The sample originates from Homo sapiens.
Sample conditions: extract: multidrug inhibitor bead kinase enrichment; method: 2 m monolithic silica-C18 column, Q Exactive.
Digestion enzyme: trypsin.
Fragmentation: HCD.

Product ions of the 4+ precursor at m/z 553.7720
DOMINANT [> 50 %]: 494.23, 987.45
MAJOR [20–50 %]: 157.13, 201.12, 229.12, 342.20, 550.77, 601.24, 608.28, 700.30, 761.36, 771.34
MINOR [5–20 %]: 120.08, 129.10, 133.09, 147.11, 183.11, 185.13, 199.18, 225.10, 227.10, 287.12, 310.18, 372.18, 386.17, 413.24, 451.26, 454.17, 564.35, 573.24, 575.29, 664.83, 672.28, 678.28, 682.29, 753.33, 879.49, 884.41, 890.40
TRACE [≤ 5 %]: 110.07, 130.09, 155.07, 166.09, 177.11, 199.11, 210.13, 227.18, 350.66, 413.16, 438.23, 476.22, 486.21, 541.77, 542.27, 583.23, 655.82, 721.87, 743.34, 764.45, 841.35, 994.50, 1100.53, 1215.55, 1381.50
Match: SHNDFVAILDLPEGEHQYK [moderate, 75%]; SHNN[Deamidated]FVAILDLPEGEHQYK [very low, 10%]; SHN[Deamidated]NFVAILDLPEGEHQYK [very low, 5%]
Assigned peaks (top candidate): H immonium (110.07) | F immonium (120.08) | y1-H2O (129.10) | y1-NH3 (130.09) | y1 (147.11) | internal AI-CO (157.13) | internal AI (185.13) | internal PE-CO (199.11) | internal IL-CO (199.18) | internal LD-CO (201.12) | b2 (225.10) | internal PE (227.10) | internal IL (227.18) | internal LD (229.12) | y2 (310.18) | internal ILD (342.20) | b6 2+ (350.66) | y6-H2O 2+ (372.18) | b7 2+ (386.17) | internal PEGE (413.16) | internal AILD (413.24) | y3 (438.23) | b4 (454.17) | internal NDFV (476.22) | y8 2+ (494.23) | y9-H2O 2+ (541.77) | y9-H2O 2+ isotope (542.27) | y9 2+ (550.77) | a5 (573.24) | y4 (575.29) | b5-H2O (583.23) | b5 (601.24) | y10 2+ (608.28) | y11-H2O 2+ (655.82) | y11 2+ (664.83) | internal PEGEHQ (678.28) | b6-H2O (682.29) | b6 (700.30) | y6-H2O (743.34) | b7-H2O (753.33) | y6 (761.36) | b7 (771.34) | y7 (890.40) | y8 (987.45) | y9 (1100.53) | y10 (1215.55)